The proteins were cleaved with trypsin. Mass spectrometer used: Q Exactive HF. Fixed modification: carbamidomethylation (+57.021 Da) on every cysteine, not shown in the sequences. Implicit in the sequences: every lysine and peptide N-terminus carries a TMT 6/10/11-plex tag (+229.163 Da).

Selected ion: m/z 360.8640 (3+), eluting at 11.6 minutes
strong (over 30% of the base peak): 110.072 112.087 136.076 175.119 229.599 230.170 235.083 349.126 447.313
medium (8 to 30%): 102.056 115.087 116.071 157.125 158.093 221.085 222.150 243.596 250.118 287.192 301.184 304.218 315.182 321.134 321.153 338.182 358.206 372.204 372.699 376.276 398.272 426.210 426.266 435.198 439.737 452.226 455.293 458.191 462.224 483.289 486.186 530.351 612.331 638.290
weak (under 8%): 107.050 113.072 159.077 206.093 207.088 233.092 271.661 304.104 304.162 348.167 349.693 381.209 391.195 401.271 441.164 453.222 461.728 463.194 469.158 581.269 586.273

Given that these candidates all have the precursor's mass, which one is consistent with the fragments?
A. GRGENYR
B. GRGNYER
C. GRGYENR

Choice A (GRGENYR).

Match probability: 99%
Peak identities: 175.12 = y1 | 338.18 = y2 | 452.23 = y3 | 581.27 = y4 | 638.29 = y5 | 287.19 = b1 | 222.15 = b2^2 | 315.18 = b4^2 | 372.20 = b5^2 | 158.09 = y1-NH3 | 321.15 = y2-NH3 | 435.20 = y3-NH3 | 426.27 = b2-NH3 | 483.29 = b3-NH3 | 612.33 = b4-NH3 | 102.06 = imm E | 112.09 = imm R-NH3 | 136.08 = imm Y | 230.17 = whole tag